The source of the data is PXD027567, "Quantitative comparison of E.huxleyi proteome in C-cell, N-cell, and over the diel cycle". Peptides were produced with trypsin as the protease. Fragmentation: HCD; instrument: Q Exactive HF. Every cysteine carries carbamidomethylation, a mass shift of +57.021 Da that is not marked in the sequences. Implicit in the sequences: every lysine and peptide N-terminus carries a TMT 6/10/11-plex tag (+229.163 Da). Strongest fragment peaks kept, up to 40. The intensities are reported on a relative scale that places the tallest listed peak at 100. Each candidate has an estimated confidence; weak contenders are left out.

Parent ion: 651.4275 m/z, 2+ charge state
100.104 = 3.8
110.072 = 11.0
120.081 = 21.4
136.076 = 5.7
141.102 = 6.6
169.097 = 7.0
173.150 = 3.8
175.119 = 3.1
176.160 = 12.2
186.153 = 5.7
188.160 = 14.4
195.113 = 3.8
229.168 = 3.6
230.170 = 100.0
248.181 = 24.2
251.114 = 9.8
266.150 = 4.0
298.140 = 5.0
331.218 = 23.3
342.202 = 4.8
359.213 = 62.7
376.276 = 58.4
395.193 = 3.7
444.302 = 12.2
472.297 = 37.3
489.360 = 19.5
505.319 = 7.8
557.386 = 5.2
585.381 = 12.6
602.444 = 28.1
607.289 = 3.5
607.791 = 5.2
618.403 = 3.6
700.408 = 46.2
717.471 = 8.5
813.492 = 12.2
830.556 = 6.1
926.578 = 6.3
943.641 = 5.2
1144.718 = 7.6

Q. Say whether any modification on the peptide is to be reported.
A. Nope.

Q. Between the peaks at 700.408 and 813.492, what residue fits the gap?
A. Peak-to-peak difference 113.084; matches leucine or isoleucine (L/I), residue mass 113.084.

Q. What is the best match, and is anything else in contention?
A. ELIDLLK
P(correct): 0.95
Not ruled out: ELLDLLK, probability 0.05

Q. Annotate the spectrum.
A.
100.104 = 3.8 unassigned
110.072 = 11.0 unassigned
120.081 = 21.4 unassigned
136.076 = 5.7 unassigned
141.102 = 6.6 unassigned
169.097 = 7.0 unassigned
173.150 = 3.8 unassigned
175.119 = 3.1 unassigned
176.160 = 12.2 unassigned
186.153 = 5.7 unassigned
188.160 = 14.4 unassigned
195.113 = 3.8 unassigned
229.168 = 3.6 unassigned
230.170 = 100.0 tag ion
248.181 = 24.2 unassigned
251.114 = 9.8 unassigned
266.150 = 4.0 unassigned
298.140 = 5.0 unassigned
331.218 = 23.3 a1
342.202 = 4.8 internal LID
359.213 = 62.7 b1
376.276 = 58.4 y1
395.193 = 3.7 unassigned
444.302 = 12.2 a2
472.297 = 37.3 b2
489.360 = 19.5 y2
505.319 = 7.8 unassigned
557.386 = 5.2 a3
585.381 = 12.6 b3
602.444 = 28.1 y3
607.289 = 3.5 unassigned
607.791 = 5.2 unassigned
618.403 = 3.6 unassigned
700.408 = 46.2 b4
717.471 = 8.5 y4
813.492 = 12.2 b5
830.556 = 6.1 y5
926.578 = 6.3 b6
943.641 = 5.2 y6
1144.718 = 7.6 unassigned

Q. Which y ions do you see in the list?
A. y1, y2, y3, y4, y5 and y6.

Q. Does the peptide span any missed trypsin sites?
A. Missed cleavages: none.

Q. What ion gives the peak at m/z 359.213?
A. For m/z 359.213, the assignment is b1: the first residue (E), charge 1+.

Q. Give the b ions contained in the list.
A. b1, b2, b3, b4, b5 and b6.